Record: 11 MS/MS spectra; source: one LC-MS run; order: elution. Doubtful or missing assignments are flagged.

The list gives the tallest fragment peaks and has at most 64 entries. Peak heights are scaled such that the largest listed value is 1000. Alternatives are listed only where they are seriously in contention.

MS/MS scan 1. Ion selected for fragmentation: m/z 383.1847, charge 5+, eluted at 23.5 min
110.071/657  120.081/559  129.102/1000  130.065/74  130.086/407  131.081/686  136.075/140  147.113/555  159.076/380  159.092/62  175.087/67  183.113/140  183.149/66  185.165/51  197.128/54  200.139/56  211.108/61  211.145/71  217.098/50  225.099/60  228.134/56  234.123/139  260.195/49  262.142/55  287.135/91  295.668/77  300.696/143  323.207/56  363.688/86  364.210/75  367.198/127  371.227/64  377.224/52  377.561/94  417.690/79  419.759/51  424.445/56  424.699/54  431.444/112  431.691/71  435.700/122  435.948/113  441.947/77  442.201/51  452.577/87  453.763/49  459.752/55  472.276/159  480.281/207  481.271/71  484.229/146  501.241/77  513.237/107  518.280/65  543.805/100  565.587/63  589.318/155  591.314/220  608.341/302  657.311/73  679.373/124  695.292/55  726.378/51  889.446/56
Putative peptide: LNFSHGTHEYHAET(+27.99)IK
Certainty: 85%
Peak identities:
110.071/657(immonium H)  120.081/559(immonium F)  129.102/1000(y1-H2O)  130.065/74(?)  130.086/407(y1-NH3)  131.081/686(?)  136.075/140(immonium Y)  147.113/555(y1)  159.076/380(?)  159.092/62(?)  175.087/67(?)  183.113/140(?)  183.149/66(?)  185.165/51(?)  197.128/54(?)  200.139/56(a2)  211.108/61(b2-NH3)  211.145/71(?)  217.098/50(?)  225.099/60(?)  228.134/56(b2)  234.123/139(?)  260.195/49(y2)  262.142/55(?)  287.135/91(?)  295.668/77(?)  300.696/143(?)  323.207/56(?)  363.688/86(y6²⁺)  364.210/75(?)  367.198/127(?)  371.227/64(y3-H2O)  377.224/52(?)  377.561/94(?)  417.690/79(?)  419.759/51(?)  424.445/56(?)  424.699/54(?)  431.444/112(?)  431.691/71(?)  435.700/122(?)  435.948/113(?)  441.947/77(?)  442.201/51(?)  452.577/87(?)  453.763/49(?)  459.752/55(?)  472.276/159(?)  480.281/207(?)  481.271/71(?)  484.229/146(y12³⁺)  501.241/77(?)  513.237/107(y13³⁺)  518.280/65(y4)  543.805/100(?)  565.587/63(?)  589.318/155(y5)  591.314/220(?)  608.341/302(?)  657.311/73(y11²⁺)  679.373/124(?)  695.292/55(?)  726.378/51(y6)  889.446/56(y7)

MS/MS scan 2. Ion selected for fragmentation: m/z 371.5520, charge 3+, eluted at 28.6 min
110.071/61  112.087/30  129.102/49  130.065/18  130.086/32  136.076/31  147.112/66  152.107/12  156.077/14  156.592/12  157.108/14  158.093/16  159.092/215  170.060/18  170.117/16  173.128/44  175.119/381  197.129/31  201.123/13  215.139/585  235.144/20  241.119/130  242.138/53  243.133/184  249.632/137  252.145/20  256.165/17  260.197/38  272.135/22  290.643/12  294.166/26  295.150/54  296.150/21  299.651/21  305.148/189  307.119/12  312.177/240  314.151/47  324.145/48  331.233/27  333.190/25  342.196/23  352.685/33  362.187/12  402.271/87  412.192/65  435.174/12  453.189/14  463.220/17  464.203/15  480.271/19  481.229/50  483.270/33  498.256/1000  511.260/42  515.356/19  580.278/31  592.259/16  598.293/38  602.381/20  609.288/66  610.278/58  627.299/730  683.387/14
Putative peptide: none found

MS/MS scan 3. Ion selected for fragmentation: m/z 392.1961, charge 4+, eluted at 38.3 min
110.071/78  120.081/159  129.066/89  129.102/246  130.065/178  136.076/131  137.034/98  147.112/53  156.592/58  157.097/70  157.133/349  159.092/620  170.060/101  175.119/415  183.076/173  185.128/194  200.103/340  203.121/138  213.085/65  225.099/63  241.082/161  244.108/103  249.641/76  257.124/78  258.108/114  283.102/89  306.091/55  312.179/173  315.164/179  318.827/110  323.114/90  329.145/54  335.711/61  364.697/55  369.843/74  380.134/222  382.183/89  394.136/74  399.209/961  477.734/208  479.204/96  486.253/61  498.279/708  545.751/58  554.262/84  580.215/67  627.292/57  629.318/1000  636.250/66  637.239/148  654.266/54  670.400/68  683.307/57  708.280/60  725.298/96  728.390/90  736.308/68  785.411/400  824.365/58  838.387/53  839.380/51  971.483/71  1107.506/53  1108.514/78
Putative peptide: LAQE(-18.01)NGWGVMVSHR
Certainty: 85%
Peak identities:
110.071/78(immonium H)  120.081/159(?)  129.066/89(?)  129.102/246(int(GV-CO))  130.065/178(?)  136.076/131(?)  137.034/98(?)  147.112/53(?)  156.592/58(y2²⁺)  157.097/70(int(GV))  157.133/349(a2)  159.092/620(immonium W)  170.060/101(?)  175.119/415(y1)  183.076/173(?)  185.128/194(b2)  200.103/340(int(AQ))  203.121/138(?)  213.085/65(?)  225.099/63(int(SH))  241.082/161(?)  244.108/103(int(GW))  249.641/76(y4²⁺)  257.124/78(?)  258.108/114(?)  283.102/89(int(E(-18.01)NG))  306.091/55(?)  312.179/173(y2)  315.164/179(y5²⁺)  318.827/110(?)  323.114/90(?)  329.145/54(?)  335.711/61(?)  364.697/55(y6²⁺)  369.843/74(?)  380.134/222(?)  382.183/89(y3-NH3)  394.136/74(?)  399.209/961(y3)  477.734/208(y8-NH3²⁺)  479.204/96(?)  486.253/61(y8²⁺)  498.279/708(y4)  545.751/58(?)  554.262/84(?)  580.215/67(?)  627.292/57(y11²⁺)  629.318/1000(y5)  636.250/66(?)  637.239/148(?)  654.266/54(?)  670.400/68(?)  683.307/57(?)  708.280/60(?)  725.298/96(?)  728.390/90(y6)  736.308/68(?)  785.411/400(y7)  824.365/58(?)  838.387/53(b8)  839.380/51(?)  971.483/71(y8)  1107.506/53(?)  1108.514/78(?)

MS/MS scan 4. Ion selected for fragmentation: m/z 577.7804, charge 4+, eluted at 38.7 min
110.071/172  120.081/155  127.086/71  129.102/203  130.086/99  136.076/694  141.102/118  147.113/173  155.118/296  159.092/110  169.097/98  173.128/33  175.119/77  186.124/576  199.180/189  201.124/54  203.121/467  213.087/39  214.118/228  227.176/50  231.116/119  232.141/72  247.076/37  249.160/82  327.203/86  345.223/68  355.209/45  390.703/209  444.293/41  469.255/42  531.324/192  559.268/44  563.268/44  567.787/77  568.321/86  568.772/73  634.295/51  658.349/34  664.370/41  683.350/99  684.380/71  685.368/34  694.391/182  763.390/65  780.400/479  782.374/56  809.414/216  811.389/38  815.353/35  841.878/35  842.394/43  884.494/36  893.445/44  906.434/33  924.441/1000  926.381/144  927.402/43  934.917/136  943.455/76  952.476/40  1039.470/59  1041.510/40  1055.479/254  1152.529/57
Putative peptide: NVIIWGNHSS(+27.99)TQYPDVNHAK
Certainty: 40%
Could also be: NVIIWGNHS(+27.99)STQYPDVNHAK (40%); NVIIWGNHSST(+27.99)QYPDVNHAK (10%)
Peak identities, taking the likeliest candidate:
110.071/172(immonium H)  120.081/155(?)  127.086/71(?)  129.102/203(y1-H2O)  130.086/99(y1-NH3)  136.076/694(immonium Y)  141.102/118(?)  147.113/173(y1)  155.118/296(?)  159.092/110(immonium W)  169.097/98(?)  173.128/33(?)  175.119/77(?)  186.124/576(a2)  199.180/189(int(II-CO))  201.124/54(y2-NH3)  203.121/467(?)  213.087/39(int(PD))  214.118/228(b2)  227.176/50(int(II))  231.116/119(?)  232.141/72(?)  247.076/37(?)  249.160/82(?)  327.203/86(b3)  345.223/68(?)  355.209/45(y3)  390.703/209(y7²⁺)  444.293/41(?)  469.255/42(y4)  531.324/192(?)  559.268/44(?)  563.268/44(?)  567.787/77(?)  568.321/86(y5)  568.772/73(b10²⁺)  634.295/51(int(PDVNHA))  658.349/34(?)  664.370/41(?)  683.350/99(y6)  684.380/71(?)  685.368/34(?)  694.391/182(?)  763.390/65(?)  780.400/479(y7)  782.374/56(?)  809.414/216(?)  811.389/38(?)  815.353/35(?)  841.878/35(y15²⁺)  842.394/43(?)  884.494/36(?)  893.445/44(?)  906.434/33(?)  924.441/1000(?)  926.381/144(?)  927.402/43(?)  934.917/136(y16²⁺)  943.455/76(y8)  952.476/40(?)  1039.470/59(?)  1041.510/40(?)  1055.479/254(?)  1152.529/57(?)

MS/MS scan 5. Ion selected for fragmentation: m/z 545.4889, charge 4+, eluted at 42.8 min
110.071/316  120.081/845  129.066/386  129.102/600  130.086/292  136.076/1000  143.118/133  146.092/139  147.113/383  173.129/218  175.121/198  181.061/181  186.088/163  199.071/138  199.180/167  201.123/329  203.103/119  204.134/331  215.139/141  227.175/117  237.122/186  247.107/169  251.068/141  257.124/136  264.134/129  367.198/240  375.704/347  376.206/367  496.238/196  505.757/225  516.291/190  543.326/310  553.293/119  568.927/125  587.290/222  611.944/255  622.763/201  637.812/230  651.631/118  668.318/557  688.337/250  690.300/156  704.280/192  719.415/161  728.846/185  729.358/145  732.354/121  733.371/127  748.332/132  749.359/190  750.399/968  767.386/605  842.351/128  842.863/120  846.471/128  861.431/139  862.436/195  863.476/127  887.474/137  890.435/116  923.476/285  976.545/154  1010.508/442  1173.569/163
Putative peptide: (-18.01)-EDTEEHHLRDYFEEYGK
Certainty: 30%
Peak identities:
110.071/316(immonium H)  120.081/845(immonium F)  129.066/386(?)  129.102/600(y1-H2O)  130.086/292(y1-NH3)  136.076/1000(immonium Y)  143.118/133(?)  146.092/139(?)  147.113/383(y1)  173.129/218(?)  175.121/198(?)  181.061/181(?)  186.088/163(?)  199.071/138(a2)  199.180/167(?)  201.123/329(?)  203.103/119(?)  204.134/331(y2)  215.139/141(?)  227.175/117(?)  237.122/186(?)  247.107/169(?)  251.068/141(?)  257.124/136(?)  264.134/129(?)  367.198/240(y3)  375.704/347(?)  376.206/367(?)  496.238/196(y4)  505.757/225(?)  516.291/190(?)  543.326/310(?)  553.293/119(?)  568.927/125(?)  587.290/222(?)  611.944/255(?)  622.763/201(b10²⁺)  637.812/230(?)  651.631/118(y15³⁺)  668.318/557(?)  688.337/250(?)  690.300/156(?)  704.280/192(?)  719.415/161(?)  728.846/185(y11²⁺)  729.358/145(?)  732.354/121(?)  733.371/127(?)  748.332/132(?)  749.359/190(?)  750.399/968(?)  767.386/605(?)  842.351/128(b13²⁺)  842.863/120(?)  846.471/128(?)  861.431/139(?)  862.436/195(?)  863.476/127(?)  887.474/137(?)  890.435/116(?)  923.476/285(?)  976.545/154(?)  1010.508/442(?)  1173.569/163(?)

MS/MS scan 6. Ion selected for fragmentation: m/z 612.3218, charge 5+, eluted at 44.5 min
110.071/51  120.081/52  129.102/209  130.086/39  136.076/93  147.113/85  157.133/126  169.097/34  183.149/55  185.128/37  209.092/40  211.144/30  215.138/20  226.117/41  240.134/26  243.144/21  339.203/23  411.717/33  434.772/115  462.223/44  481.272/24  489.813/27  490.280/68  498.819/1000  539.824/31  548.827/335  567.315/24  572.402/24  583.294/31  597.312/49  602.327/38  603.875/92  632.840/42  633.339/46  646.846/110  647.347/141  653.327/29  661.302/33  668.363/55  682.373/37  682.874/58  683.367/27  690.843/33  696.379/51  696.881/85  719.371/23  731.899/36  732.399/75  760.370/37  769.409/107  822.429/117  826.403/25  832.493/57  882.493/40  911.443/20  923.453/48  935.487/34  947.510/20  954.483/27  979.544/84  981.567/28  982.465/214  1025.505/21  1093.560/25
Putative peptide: ALSDHHVYLEGTLLKPNM(+15.99)VTPGHACPIK
Certainty: 75%
Could also be: ALSDHHVYLEGTLLKP(+15.99)NMVTPGHACPIK (5%)
Peak identities, taking the likeliest candidate:
110.071/51(immonium H)  120.081/52(?)  129.102/209(y1-H2O)  130.086/39(y1-NH3)  136.076/93(immonium Y)  147.113/85(y1)  157.133/126(a2)  169.097/34(?)  183.149/55(?)  185.128/37(b2)  209.092/40(?)  211.144/30(?)  215.138/20(?)  226.117/41(?)  240.134/26(?)  243.144/21(?)  339.203/23(?)  411.717/33(y8²⁺)  434.772/115(?)  462.223/44(b8²⁺)  481.272/24(?)  489.813/27(?)  490.280/68(?)  498.819/1000(?)  539.824/31(?)  548.827/335(?)  567.315/24(?)  572.402/24(?)  583.294/31(b10²⁺)  597.312/49(?)  602.327/38(?)  603.875/92(?)  632.840/42(?)  633.339/46(?)  646.846/110(?)  647.347/141(?)  653.327/29(b12-H2O²⁺)  661.302/33(b6)  668.363/55(y6)  682.373/37(?)  682.874/58(?)  683.367/27(?)  690.843/33(y13²⁺)  696.379/51(?)  696.881/85(?)  719.371/23(?)  731.899/36(?)  732.399/75(?)  760.370/37(b7)  769.409/107(?)  822.429/117(y8)  826.403/25(?)  832.493/57(?)  882.493/40(?)  911.443/20(?)  923.453/48(b8)  935.487/34(?)  947.510/20(?)  954.483/27(?)  979.544/84(?)  981.567/28(?)  982.465/214(?)  1025.505/21(?)  1093.560/25(?)

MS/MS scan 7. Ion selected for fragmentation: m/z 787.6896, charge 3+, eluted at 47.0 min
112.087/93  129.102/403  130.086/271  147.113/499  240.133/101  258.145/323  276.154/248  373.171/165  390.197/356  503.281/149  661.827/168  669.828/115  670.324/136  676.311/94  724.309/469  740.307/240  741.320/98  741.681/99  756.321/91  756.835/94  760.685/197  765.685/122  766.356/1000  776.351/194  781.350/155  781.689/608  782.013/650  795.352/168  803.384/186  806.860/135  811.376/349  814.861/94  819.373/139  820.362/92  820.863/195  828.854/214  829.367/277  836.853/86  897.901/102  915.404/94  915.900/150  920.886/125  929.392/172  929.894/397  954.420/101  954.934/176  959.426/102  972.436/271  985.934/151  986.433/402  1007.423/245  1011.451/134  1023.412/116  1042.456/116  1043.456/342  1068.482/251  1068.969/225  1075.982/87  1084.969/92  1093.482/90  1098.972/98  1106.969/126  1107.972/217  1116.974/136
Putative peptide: RYTMGDAPDFDRSQW(+31.99)LNEK
Certainty: 85%
Peak identities:
112.087/93(immonium R-NH3)  129.102/403(y1-H2O)  130.086/271(y1-NH3)  147.113/499(y1)  240.133/101(?)  258.145/323(y2-H2O)  276.154/248(y2)  373.171/165(y3-NH3)  390.197/356(y3)  503.281/149(y4)  661.827/168(?)  669.828/115(?)  670.324/136(?)  676.311/94(?)  724.309/469(b6)  740.307/240(?)  741.320/98(?)  741.681/99(?)  756.321/91(?)  756.835/94(b13²⁺)  760.685/197(?)  765.685/122(?)  766.356/1000(?)  776.351/194(?)  781.350/155(?)  781.689/608(precursor-H2O³⁺)  782.013/650(precursor-NH3³⁺)  795.352/168(b7)  803.384/186(?)  806.860/135(?)  811.376/349(?)  814.861/94(?)  819.373/139(y13²⁺)  820.362/92(?)  820.863/195(b14²⁺)  828.854/214(?)  829.367/277(?)  836.853/86(?)  897.901/102(?)  915.404/94(?)  915.900/150(?)  920.886/125(b15-H2O²⁺)  929.392/172(?)  929.894/397(b15²⁺)  954.420/101(?)  954.934/176(?)  959.426/102(?)  972.436/271(?)  985.934/151(?)  986.433/402(b16²⁺)  1007.423/245(b9)  1011.451/134(?)  1023.412/116(?)  1042.456/116(?)  1043.456/342(b17²⁺)  1068.482/251(?)  1068.969/225(?)  1075.982/87(?)  1084.969/92(?)  1093.482/90(?)  1098.972/98(b18-H2O²⁺)  1106.969/126(?)  1107.972/217(b18²⁺)  1116.974/136(?)

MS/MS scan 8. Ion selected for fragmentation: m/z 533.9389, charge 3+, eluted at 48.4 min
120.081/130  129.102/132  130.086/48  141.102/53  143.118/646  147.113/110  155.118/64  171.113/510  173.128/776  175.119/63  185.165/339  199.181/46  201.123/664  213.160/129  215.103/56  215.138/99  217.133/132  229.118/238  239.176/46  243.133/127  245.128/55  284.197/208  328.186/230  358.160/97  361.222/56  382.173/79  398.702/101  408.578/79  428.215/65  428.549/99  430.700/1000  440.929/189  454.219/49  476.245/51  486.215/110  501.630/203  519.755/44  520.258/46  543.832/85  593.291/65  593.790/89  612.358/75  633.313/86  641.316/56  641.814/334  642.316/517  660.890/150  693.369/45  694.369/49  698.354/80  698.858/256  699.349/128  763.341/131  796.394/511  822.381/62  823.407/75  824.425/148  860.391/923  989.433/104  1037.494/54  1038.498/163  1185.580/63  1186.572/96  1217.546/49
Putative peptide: AVLVDLEPGT(-18.01)M(+15.99)DSVR
Certainty: 85%
Peak identities:
120.081/130(?)  129.102/132(?)  130.086/48(?)  141.102/53(?)  143.118/646(a2)  147.113/110(?)  155.118/64(?)  171.113/510(b2)  173.128/776(?)  175.119/63(y1)  185.165/339(?)  199.181/46(?)  201.123/664(?)  213.160/129(?)  215.103/56(?)  215.138/99(?)  217.133/132(?)  229.118/238(?)  239.176/46(?)  243.133/127(?)  245.128/55(?)  284.197/208(b3)  328.186/230(int(LVD))  358.160/97(int(DLE))  361.222/56(y3)  382.173/79(y7²⁺)  398.702/101(y8-CH4SO²⁺)  408.578/79(?)  428.215/65(?)  428.549/99(?)  430.700/1000(y8²⁺)  440.929/189(?)  454.219/49(?)  476.245/51(y4)  486.215/110(y9-H2O²⁺)  501.630/203(?)  519.755/44(?)  520.258/46(?)  543.832/85(?)  593.291/65(?)  593.790/89(?)  612.358/75(?)  633.313/86(?)  641.316/56(?)  641.814/334(?)  642.316/517(y6-CH4SO)  660.890/150(?)  693.369/45(?)  694.369/49(?)  698.354/80(?)  698.858/256(?)  699.349/128(?)  763.341/131(y7)  796.394/511(y8-CH4SO)  822.381/62(?)  823.407/75(?)  824.425/148(?)  860.391/923(y8)  989.433/104(y9)  1037.494/54(?)  1038.498/163(?)  1185.580/63(?)  1186.572/96(?)  1217.546/49(y11)

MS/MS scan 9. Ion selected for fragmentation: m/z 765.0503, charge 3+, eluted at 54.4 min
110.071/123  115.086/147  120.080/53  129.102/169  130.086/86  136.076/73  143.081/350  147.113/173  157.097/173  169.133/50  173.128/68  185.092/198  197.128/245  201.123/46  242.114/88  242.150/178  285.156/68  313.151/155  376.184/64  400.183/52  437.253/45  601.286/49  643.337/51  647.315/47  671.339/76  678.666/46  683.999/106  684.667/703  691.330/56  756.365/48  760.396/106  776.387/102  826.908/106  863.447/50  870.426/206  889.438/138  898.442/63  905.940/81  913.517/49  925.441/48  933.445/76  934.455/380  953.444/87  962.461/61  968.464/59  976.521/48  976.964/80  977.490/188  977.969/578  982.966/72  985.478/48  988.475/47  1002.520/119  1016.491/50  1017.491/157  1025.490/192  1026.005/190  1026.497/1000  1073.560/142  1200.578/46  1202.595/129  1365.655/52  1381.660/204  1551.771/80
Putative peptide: no peptide assigned

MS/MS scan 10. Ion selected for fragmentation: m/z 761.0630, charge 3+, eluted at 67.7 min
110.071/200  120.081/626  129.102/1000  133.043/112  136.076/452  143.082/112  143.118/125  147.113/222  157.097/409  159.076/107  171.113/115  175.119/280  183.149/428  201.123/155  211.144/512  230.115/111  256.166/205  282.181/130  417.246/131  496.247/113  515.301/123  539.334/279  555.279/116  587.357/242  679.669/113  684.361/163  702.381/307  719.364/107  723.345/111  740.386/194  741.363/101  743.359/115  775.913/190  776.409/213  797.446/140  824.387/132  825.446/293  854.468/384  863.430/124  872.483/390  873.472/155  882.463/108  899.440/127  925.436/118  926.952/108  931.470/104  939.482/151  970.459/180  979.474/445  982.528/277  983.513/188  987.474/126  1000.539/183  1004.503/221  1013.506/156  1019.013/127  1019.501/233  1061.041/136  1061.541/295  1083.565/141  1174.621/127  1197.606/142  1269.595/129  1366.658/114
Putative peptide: no peptide assigned

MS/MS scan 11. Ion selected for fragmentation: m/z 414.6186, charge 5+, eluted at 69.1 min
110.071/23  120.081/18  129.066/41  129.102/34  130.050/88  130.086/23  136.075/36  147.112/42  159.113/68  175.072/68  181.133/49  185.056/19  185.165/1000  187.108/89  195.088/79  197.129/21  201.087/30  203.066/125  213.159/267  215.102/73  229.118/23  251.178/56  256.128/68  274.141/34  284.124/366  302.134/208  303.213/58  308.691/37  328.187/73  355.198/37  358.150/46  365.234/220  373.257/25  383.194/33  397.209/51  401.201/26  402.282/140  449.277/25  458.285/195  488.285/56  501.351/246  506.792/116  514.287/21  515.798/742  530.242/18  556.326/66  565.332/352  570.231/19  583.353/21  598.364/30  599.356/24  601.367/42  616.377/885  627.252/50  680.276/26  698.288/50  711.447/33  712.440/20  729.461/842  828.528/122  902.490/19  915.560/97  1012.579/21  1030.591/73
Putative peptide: GHYT(-18.01)EGAELVDSVLDVVRK
Certainty: 65%
Could also be: GHYTE(-18.01)GAELVDSVLDVVRK (25%)
Peak identities, taking the likeliest candidate:
110.071/23(immonium H)  120.081/18(?)  129.066/41(int(GA))  129.102/34(y1-H2O)  130.050/88(?)  130.086/23(y1-NH3)  136.075/36(immonium Y)  147.112/42(y1)  159.113/68(int(SV-CO))  175.072/68(int(DS-CO))  181.133/49(?)  185.056/19(int(DS-H2O))  185.165/1000(int(LV-CO))  187.108/89(int(SV))  195.088/79(b2)  197.129/21(?)  201.087/30(int(AE))  203.066/125(int(DS))  213.159/267(int(LV))  215.102/73(int(VD))  229.118/23(int(LD))  251.178/56(y4²⁺)  256.128/68(?)  274.141/34(?)  284.124/366(int(VDS-H2O))  302.134/208(int(VDS))  303.213/58(y2)  308.691/37(y5²⁺)  328.187/73(int(LVD))  355.198/37(?)  358.150/46(b3)  365.234/220(y6²⁺)  373.257/25(?)  383.194/33(?)  397.209/51(?)  401.201/26(int(VDSV))  402.282/140(y3)  449.277/25(y8-H2O²⁺)  458.285/195(y8²⁺)  488.285/56(?)  501.351/246(y4)  506.792/116(y9-H2O²⁺)  514.287/21(?)  515.798/742(y9²⁺)  530.242/18(?)  556.326/66(y10-H2O²⁺)  565.332/352(y10²⁺)  570.231/19(b5)  583.353/21(?)  598.364/30(y5-H2O)  599.356/24(y5-NH3)  601.367/42(?)  616.377/885(y5)  627.252/50(b6)  680.276/26(b7-H2O)  698.288/50(b7)  711.447/33(y6-H2O)  712.440/20(y6-NH3)  729.461/842(y6)  828.528/122(y7)  902.490/19(?)  915.560/97(y8)  1012.579/21(y9-H2O)  1030.591/73(y9)

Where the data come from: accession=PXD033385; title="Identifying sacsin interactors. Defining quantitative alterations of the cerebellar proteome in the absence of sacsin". The study covers Homo sapiens and Mus musculus. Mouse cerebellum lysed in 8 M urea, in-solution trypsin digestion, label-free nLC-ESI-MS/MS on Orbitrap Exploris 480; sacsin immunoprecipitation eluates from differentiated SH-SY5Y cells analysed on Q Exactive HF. Recorded for this sample: strain: C57BL/6; material: cerebellum; genotype: wild type; extract: whole tissue lysate (8 M urea); method: Orbitrap Exploris 480. Enzyme used for proteolysis: trypsin. Dissociation method: HCD.